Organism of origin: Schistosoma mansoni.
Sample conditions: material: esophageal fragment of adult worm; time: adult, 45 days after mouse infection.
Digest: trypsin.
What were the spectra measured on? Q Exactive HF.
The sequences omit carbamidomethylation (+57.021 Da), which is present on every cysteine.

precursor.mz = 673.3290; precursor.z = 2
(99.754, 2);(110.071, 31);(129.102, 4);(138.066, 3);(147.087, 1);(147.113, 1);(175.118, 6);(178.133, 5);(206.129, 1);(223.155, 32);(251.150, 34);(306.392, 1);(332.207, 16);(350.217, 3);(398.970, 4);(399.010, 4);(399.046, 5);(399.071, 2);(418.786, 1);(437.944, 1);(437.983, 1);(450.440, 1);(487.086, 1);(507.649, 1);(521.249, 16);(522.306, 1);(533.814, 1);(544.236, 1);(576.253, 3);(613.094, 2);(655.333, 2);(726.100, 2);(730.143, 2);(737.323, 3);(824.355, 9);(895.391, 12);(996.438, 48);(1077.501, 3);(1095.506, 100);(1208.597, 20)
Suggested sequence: HLVTASTDCSVR, 0.99
Mass error: -1.6 ppm; Neutral mass: 1344.643 Da
Matched peaks:
175.118,y1
521.249,y4
737.323,y6
824.355,y7
895.391,y8
996.438,y9
1095.506,y10
1208.597,y11
251.150,b2
350.217,b3
522.306,b5
1077.501,y10-H2O
332.207,b3-H2O
223.155,a2
110.071,immonium H